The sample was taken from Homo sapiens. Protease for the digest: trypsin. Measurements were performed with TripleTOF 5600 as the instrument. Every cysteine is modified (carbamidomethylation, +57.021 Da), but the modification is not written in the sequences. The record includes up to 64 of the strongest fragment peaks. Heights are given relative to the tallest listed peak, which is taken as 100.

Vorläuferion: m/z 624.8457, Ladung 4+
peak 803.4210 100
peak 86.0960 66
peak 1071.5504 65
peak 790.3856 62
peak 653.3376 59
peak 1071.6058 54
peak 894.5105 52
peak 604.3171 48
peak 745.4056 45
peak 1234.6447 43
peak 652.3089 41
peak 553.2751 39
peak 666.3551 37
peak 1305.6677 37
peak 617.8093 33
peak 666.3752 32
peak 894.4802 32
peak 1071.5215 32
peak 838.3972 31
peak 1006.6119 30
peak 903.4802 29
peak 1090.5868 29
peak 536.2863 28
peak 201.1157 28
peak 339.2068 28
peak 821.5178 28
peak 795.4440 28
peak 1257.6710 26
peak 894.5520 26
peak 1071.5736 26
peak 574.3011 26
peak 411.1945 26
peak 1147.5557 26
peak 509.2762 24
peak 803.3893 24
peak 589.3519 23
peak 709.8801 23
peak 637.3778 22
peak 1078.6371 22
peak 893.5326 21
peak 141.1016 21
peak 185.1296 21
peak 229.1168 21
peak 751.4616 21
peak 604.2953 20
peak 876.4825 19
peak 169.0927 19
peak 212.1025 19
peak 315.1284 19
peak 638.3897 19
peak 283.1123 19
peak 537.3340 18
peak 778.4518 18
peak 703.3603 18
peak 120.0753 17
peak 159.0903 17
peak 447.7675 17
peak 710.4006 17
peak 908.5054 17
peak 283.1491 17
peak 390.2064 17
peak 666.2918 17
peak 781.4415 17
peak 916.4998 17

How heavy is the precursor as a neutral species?
2495.354 Da, calculated as (m/z − 1.00728) × 4.

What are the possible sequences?
LALSPNAQVLALASGSSIHLYNTR
Confidence in the match: high

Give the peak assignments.
803.4210 is y6 | 86.0960 is immonium L/I | 653.3376 is y12++ | 894.5105 is b9 | 745.4056 is y14++ | 1234.6447 is y11 | 553.2751 is y4 | 666.3551 is y5 | 1305.6677 is y12 | 617.8093 is y11++ | 1090.5868 is y9 | 795.4440 is b8 | 574.3011 is y10++ | 709.8801 is y13++ | 1078.6371 is b11 | 185.1296 is b2 | 876.4825 is b9-H2O | 390.2064 is y3 | 916.4998 is y7

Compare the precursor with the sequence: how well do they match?
theoretical_mz=624.8447; error=+1.6 ppm.

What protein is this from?
Transducin beta-like protein 2 (TBL2, Q9Y4P3), residues 337 to 360.

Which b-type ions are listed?
b2, b8, b9 and b11.

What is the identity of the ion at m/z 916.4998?
The peak at m/z 916.4998 belongs to y7, i.e. the last 7 residues (IHLYNTR), charge 1+.